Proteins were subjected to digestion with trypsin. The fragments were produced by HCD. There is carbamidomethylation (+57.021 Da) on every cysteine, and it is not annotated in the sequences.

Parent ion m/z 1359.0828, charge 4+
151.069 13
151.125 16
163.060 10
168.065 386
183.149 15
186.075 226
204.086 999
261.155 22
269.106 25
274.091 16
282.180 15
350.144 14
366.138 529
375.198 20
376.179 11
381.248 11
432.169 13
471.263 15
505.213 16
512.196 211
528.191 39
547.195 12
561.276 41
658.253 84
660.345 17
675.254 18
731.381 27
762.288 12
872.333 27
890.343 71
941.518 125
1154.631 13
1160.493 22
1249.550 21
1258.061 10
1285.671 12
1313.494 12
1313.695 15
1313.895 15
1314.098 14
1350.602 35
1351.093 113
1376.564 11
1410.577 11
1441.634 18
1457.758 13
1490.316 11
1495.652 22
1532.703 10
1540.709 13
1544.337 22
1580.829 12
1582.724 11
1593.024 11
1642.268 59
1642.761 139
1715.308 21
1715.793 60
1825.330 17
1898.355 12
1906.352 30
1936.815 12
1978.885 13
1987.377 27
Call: MHYDQSQPPYYNVTAMNVPIAVWNGGK, glycosylated (about 2353 Da of glycan, composition uncertain) (90%)
What each peak is: HexNAc-2H2O oxonium at 168.065; HexNAc-H2O oxonium at 186.075; HexNAc oxonium at 204.086; y3 at 261.155; b2 at 269.106; internal PIA at 282.180; HexHexNAc oxonium at 366.138; y4 at 375.198; internal VPIA at 381.248; b3 at 432.169; y9++ at 471.263; Hex2HexNAc oxonium at 528.191; b4 at 547.195; y5 at 561.276; y6 at 660.345; b5 at 675.254; y7 at 731.381; b6 at 762.288; b7-H2O at 872.333; b7 at 890.343; y9 at 941.518; y11 at 1154.631; y12 at 1285.671; b11 at 1410.577; y14 at 1457.758; Y0++ at 1540.709; Y1++ at 1642.268; Y1++ isotope at 1642.761